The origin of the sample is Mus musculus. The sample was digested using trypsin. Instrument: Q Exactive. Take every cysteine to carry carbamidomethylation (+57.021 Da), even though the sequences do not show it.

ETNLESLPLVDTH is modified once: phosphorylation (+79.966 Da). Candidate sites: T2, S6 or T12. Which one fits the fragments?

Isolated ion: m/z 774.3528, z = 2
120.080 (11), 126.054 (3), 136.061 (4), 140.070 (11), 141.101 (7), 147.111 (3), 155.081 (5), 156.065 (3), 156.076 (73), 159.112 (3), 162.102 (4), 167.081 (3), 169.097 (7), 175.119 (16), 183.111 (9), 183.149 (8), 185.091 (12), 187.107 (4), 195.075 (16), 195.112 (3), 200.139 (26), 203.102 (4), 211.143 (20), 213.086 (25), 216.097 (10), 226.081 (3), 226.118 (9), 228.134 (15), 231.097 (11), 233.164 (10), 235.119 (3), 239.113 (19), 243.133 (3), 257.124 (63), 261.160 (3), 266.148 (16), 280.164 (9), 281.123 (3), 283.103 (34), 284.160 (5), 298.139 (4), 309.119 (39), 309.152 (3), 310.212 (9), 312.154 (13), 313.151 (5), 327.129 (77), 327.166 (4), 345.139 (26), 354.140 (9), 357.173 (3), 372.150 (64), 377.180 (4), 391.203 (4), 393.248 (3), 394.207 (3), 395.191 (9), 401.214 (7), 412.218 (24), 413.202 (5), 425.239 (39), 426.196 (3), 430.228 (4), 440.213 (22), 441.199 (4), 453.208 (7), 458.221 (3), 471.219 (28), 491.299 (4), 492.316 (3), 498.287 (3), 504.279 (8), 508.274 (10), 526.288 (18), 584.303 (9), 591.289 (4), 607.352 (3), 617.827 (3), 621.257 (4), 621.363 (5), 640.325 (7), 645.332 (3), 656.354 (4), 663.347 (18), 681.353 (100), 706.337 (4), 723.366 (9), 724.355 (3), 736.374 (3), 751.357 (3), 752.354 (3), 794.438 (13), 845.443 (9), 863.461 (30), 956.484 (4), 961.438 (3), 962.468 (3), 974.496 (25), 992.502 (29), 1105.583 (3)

When tested against b2 at 231.097, b3 at 345.139 and b4 at 458.221, the placement at S6 holds and the placement at T2 does not. Checked against y2 at 257.124, y3 at 372.150 and y6 at 681.353: S6 fits, no fit for T12. site: S6 | peptide: ETNLES[Phospho]LPLVDTH.

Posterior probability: 99%
Annotation: 156.076 y1 | 183.149 int LP-CO | 200.139 int NL-CO | 203.102 a2 | 211.143 int LP | 213.086 b2-H2O | 216.097 int TN | 228.134 int NL | 231.097 b2 | 239.113 y2-H2O | 243.133 int LE | 257.124 y2 | 310.212 int PLV | 327.129 b3-H2O | 345.139 b3 | 354.140 y3-H2O | 357.173 int NLE | 372.150 y3 | 425.239 int PLVD | 430.228 a4 | 440.213 b4-H2O | 441.199 b4-NH3 | 453.208 y4-H2O | 458.221 b4 | 471.219 y4 | 526.288 int PLVDT | 584.303 y5 | 663.347 y6-H2O | 681.353 y6 | 794.438 y7 | 863.461 y8-H3PO4 | 961.438 y8 | 992.502 y9-H3PO4 | 1105.583 y10-H3PO4